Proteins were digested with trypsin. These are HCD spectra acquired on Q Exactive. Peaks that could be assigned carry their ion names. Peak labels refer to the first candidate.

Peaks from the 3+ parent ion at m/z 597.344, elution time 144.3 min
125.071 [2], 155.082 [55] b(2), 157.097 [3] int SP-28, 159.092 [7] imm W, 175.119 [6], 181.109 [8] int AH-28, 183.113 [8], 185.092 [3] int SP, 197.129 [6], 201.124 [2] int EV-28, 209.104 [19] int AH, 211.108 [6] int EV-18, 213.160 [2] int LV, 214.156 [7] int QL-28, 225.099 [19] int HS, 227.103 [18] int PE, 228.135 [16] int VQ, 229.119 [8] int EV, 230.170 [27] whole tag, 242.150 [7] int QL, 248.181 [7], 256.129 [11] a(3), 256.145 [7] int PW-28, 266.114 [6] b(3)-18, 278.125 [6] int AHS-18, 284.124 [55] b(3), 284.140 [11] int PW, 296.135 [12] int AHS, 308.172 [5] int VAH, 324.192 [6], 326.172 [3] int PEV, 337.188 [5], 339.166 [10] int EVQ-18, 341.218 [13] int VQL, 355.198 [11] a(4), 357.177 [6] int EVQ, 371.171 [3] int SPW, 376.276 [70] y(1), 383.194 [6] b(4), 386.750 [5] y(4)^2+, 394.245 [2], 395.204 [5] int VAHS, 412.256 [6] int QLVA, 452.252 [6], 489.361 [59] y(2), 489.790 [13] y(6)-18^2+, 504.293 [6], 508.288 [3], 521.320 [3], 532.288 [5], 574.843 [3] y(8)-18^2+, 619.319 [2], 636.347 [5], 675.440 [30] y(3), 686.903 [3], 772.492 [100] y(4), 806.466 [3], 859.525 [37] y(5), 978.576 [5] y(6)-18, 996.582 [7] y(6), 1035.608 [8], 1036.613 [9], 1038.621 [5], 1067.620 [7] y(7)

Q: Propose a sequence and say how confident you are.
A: GPEVQLVAHSPWLK(tmt)
Match probability: 99%
Lower-ranked matches: nothing close

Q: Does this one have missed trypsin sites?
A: Zero missed sites.

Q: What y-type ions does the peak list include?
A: y1, y2, y3, y4, y5, y6 and y7.